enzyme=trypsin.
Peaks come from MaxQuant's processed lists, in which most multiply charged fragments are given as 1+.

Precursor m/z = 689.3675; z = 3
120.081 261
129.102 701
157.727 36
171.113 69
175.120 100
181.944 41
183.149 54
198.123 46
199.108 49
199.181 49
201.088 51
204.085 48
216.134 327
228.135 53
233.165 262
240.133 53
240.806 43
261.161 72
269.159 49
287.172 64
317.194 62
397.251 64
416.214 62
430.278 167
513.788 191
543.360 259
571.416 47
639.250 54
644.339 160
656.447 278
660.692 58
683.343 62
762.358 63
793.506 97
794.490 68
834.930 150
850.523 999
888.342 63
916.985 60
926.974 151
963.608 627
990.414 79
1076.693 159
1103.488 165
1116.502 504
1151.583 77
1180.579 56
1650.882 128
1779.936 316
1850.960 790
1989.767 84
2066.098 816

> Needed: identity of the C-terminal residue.
Arginine (R).

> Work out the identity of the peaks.
175.120 [y1], 317.194 [y3], 430.278 [y4], 543.360 [y5], 656.447 [y6], 793.506 [y7], 397.251 [y7++], 850.523 [y8], 963.608 [y9], 1076.693 [y10], 1650.882 [y15], 1779.936 [y16], 1850.960 [y17], 216.134 [b2], 287.172 [b3], 416.214 [b4], 990.414 [b9], 1103.488 [b10], 916.985 [y17-H2O++], 198.123 [b2-H2O], 199.108 [b2-NH3], 269.159 [b3-H2O], 2066.098 [parent], 171.113 [internal LG], 201.088 [internal AE]

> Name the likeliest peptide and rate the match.
SKAEDSDEQLLGHLLIAAR (99%)

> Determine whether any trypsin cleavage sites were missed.
1, namely after K2.